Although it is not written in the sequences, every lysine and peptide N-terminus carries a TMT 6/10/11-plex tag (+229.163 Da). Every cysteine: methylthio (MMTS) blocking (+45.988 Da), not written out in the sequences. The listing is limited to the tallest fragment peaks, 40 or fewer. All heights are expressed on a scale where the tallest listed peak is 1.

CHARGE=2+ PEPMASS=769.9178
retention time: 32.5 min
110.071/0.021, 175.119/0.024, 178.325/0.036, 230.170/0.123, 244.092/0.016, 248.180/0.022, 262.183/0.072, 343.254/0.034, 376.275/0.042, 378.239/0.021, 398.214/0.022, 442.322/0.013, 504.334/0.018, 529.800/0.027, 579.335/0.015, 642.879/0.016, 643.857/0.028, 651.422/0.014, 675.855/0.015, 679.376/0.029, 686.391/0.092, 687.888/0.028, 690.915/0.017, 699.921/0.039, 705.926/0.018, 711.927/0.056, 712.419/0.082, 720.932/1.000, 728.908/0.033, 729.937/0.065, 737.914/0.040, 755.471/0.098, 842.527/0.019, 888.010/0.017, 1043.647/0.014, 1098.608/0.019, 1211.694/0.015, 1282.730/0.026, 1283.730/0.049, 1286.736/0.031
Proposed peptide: LVEDKPGS[Phospho]R (98%)
Calculated mass: 1537.8271 Da; Bond coverage: 5 of 8; Source protein: Serine/arginine-rich splicing factor 4 (Srsf4, Q8VE97); Neutral mass: 1537.821 Da; Order not fixed by the main ion series: E3-D4, P6-S8
Identified fragments: parent-H3PO4++ 720.93 | tag ion 230.17 | y5-H3PO4 755.47 | b4 686.39 | b1 343.25 | y1 175.12 | y4-H3PO4 398.21 | y5-H3PO4++ 378.24 | y8-H3PO4 1098.61 | b5 1043.65 | b2 442.32

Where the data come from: This one is from Mus musculus. Experimental condition: strain: C57BL/6J; material: quadriceps muscle; extract: TiO2 phosphopeptide enrichment (acetyl-lysine flow-through); sex: female; mixed groups: young, aged, aged + Corylin, pooled reference. Digestion of the proteins employed trypsin. Which instrument? Orbitrap Fusion Lumos.